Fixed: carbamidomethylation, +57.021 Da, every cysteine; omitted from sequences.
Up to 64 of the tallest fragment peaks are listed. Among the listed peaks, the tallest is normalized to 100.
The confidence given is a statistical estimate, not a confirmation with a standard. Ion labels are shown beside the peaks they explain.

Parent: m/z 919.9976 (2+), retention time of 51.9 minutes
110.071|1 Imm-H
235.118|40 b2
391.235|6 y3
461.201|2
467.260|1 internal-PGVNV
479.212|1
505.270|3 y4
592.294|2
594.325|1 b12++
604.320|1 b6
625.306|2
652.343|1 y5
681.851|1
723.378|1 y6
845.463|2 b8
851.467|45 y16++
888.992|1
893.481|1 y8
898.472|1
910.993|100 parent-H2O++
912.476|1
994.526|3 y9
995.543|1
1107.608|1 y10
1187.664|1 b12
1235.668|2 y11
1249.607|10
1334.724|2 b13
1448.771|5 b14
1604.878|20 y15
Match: HPGVNVQITGLAFNPFK (confident)
Modifications: none | Chemical formula: C86H131N23O22 | Share of listed intensity explained: 92% | Bonds covered: 10 of 16 | Measured neutral mass: 1837.981 Da | Residues the ladder does not order: G3-V6, G10-L11, P15-K17

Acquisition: Sample details: run type: standard. The fragmentation method was HCD. No biological sample was used; the peptides were synthesised.